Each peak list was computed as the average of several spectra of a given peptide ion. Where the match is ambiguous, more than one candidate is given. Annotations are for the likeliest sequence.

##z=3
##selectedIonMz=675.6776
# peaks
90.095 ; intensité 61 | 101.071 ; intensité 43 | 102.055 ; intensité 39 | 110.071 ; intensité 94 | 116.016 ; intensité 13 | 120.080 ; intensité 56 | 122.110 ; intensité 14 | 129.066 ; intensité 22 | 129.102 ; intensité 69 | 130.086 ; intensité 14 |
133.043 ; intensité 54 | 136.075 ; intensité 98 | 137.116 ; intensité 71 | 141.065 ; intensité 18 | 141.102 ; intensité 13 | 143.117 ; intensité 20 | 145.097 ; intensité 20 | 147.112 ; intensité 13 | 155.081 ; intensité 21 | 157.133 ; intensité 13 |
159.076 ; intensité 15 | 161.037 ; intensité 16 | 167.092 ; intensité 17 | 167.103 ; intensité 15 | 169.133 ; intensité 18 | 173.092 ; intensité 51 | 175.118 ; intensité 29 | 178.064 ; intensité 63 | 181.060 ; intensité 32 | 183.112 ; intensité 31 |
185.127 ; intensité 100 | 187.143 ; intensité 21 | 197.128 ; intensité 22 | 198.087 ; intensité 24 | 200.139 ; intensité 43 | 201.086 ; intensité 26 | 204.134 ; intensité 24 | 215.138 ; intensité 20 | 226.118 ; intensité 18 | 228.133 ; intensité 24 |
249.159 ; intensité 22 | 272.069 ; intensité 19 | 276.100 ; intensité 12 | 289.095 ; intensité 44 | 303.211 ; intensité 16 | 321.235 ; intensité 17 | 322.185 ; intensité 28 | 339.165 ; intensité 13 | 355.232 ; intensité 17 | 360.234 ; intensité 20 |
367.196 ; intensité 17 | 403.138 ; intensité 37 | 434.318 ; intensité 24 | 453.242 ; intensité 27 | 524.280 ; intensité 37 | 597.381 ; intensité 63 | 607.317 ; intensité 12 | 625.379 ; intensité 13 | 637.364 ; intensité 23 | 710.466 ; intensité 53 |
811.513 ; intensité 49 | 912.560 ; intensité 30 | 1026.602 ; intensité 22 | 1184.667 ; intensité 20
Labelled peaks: b2 at 289.095; b3 at 403.138; b2-17 at 272.069; a1 at 133.043; imm. Q at 101.071; imm. Y at 136.075
Call: C[+57.0215]QNIT[+57.0215]AGTNTTLYLK[+57.0215]R[+57.0215] (prob. 60%) or other (prob. 40%)

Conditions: The sample under study is from Escherichia coli. The fragments were produced by HCD.